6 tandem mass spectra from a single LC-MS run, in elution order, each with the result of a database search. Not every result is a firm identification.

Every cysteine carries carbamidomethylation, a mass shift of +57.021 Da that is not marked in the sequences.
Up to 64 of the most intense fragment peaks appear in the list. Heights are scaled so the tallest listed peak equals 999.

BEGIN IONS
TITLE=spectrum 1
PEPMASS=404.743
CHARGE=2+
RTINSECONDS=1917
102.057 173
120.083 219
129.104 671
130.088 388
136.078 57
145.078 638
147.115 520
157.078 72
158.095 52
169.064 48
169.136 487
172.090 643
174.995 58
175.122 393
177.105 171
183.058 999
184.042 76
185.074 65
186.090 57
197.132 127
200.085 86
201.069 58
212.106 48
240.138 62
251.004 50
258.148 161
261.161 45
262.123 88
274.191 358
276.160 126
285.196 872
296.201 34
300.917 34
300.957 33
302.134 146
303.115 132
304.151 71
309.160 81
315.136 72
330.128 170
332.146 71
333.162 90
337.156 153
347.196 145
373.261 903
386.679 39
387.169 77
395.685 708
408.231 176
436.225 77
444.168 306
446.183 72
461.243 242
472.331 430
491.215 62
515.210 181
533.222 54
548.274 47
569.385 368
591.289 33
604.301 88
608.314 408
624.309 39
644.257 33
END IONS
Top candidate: (pyro)-EGAPVVVR
Probability: 0.75
Other candidates: none of these 0.25
Peak identities: [(102.06, "immonium E"), (158.10, "y1-NH3"), (169.06, "b2"), (175.12, "y1"), (212.11, "a3"), (274.19, "y2"), (285.20, "y5++"), (296.20, "int(PVV)"), (309.16, "a4"), (337.16, "b4"), (373.26, "y3"), (408.23, "a5"), (436.23, "b5"), (472.33, "y4"), (569.39, "y5")]

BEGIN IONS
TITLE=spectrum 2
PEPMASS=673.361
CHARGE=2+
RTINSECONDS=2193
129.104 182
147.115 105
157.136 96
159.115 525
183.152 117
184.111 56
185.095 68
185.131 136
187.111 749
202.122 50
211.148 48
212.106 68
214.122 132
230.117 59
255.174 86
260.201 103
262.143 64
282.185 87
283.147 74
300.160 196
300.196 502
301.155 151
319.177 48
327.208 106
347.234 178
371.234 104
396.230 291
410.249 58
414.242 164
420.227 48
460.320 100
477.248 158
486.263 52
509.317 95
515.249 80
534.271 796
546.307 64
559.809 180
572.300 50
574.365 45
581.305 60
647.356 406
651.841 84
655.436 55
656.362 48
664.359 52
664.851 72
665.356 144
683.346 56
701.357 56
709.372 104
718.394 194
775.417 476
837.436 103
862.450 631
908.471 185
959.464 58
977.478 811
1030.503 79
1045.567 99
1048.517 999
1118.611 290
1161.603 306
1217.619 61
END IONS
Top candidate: KGN(deam)GLAVINSEDK
Probability: 0.30
Other candidates: none of these 0.70
Peak identities: [(129.10, "y1-H2O"), (147.12, "y1"), (262.14, "y2"), (283.15, "b3-H2O"), (301.16, "b3"), (486.26, "y9-NH3++"), (664.36, "p-H2O++"), (664.85, "p-NH3++"), (1045.57, "y10"), (1217.62, "y12")]

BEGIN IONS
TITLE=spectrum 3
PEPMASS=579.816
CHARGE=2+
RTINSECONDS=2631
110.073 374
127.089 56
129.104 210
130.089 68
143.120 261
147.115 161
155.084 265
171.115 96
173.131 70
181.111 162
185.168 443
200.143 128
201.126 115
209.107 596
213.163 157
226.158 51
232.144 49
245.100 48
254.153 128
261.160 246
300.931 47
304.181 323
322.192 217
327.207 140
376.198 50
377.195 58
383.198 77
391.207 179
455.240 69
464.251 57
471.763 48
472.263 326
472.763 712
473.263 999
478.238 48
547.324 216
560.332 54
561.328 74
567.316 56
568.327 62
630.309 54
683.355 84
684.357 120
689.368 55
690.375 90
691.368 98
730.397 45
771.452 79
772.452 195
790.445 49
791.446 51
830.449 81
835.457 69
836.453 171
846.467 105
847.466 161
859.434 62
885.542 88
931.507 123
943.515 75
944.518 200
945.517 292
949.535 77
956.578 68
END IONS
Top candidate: unknown

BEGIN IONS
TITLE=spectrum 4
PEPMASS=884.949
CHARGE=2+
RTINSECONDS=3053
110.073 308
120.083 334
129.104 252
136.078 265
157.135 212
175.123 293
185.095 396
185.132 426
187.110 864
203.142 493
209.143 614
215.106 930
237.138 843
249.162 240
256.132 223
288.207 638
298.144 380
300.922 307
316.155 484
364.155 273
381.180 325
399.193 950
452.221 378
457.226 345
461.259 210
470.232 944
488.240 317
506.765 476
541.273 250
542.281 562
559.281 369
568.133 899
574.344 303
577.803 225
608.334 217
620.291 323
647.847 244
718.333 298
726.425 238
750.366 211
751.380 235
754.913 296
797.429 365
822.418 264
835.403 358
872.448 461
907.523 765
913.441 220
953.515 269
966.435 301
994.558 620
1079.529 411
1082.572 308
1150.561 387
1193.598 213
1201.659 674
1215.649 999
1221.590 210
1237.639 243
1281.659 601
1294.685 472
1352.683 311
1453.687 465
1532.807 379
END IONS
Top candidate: DVTTAAQEGVHQSELAL
Probability: 0.99
Other candidates: none found
Modifications: none | Share of listed intensity explained: 36%
Peak identities: [(110.07, "immonium H"), (185.13, "y2-H2O"), (187.11, "a2"), (203.14, "y2"), (215.11, "b2"), (298.14, "b3-H2O"), (316.16, "b3"), (399.19, "b4-H2O"), (470.23, "b5-H2O"), (488.24, "b5"), (541.27, "b6-H2O"), (559.28, "b6"), (718.33, "b14-H2O++"), (797.43, "y7"), (953.52, "y9"), (1082.57, "y10"), (1193.60, "y11-NH3"), (1281.66, "y12"), (1352.68, "y13"), (1453.69, "b14")]

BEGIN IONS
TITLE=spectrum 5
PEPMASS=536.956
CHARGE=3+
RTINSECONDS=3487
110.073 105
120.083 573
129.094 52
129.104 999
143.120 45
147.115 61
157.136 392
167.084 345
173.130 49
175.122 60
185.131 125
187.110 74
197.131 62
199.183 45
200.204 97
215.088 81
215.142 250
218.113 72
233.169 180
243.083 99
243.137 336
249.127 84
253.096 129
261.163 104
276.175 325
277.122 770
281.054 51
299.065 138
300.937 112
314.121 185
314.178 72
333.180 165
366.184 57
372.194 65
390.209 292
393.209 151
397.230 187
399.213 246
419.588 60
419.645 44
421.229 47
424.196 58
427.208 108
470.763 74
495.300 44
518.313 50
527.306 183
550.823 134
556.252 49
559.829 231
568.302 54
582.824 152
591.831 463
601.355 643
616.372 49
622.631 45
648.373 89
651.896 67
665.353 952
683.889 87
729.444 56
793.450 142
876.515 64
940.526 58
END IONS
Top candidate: (pyro)-EMAIELFKPFVM(ox)R
Probability: 0.75
Other candidates: none of these 0.25
Peak identities: [(120.08, "immonium F"), (175.12, "y1"), (215.09, "a2"), (243.08, "b2"), (314.12, "b3"), (314.18, "int(AIE)"), (333.18, "y5++"), (390.21, "int(ELF)"), (397.23, "y6++"), (399.21, "a4"), (421.23, "y3"), (427.21, "b4"), (470.76, "y7++"), (527.31, "y8++"), (556.25, "b5"), (559.83, "y9-CH4SO++"), (568.30, "y4"), (582.82, "y9-H2O++"), (591.83, "y9++"), (601.36, "y5-CH4SO"), (616.37, "y10-CH4SO++"), (648.37, "y10++"), (651.90, "y11-CH4SO++"), (665.35, "y5"), (683.89, "y11++"), (793.45, "y6"), (940.53, "y7")]

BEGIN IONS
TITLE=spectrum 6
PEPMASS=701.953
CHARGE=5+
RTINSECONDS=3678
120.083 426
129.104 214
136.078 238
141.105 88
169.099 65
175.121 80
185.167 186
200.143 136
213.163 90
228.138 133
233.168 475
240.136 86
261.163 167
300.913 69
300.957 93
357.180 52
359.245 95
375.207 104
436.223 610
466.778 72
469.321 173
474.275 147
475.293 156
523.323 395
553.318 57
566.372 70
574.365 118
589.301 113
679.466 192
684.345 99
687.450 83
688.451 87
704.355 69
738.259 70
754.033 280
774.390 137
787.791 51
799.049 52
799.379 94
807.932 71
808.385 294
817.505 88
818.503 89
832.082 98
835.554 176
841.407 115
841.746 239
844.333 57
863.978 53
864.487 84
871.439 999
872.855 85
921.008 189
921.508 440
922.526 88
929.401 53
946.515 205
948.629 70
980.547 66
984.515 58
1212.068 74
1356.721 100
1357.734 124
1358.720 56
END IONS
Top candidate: KLNIPIVGIVDTNCDPDEIDYVIPANDDAIR and a calcium ion in place of two protons (+37.947 Da), position not fixed by the fragments
Probability: 0.40
Other candidates: none of these 0.60
Peak identities: [(136.08, "immonium Y"), (175.12, "y1"), (359.25, "y3"), (436.22, "y8++"), (469.32, "b4"), (474.28, "y4"), (566.37, "b5"), (589.30, "y5"), (679.47, "b6"), (774.39, "y7"), (835.55, "b8"), (871.44, "y8"), (948.63, "b9"), (984.52, "y9"), (1212.07, "b21++")]

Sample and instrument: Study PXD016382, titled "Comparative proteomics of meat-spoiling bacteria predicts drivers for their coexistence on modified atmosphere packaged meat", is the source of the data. Experimental condition: material: bacterial cells; medium: meat simulation medium; time: exponential growth phase. Proteolysis was carried out with trypsin. Instrument: Q Exactive HF-X; fragmentation: HCD.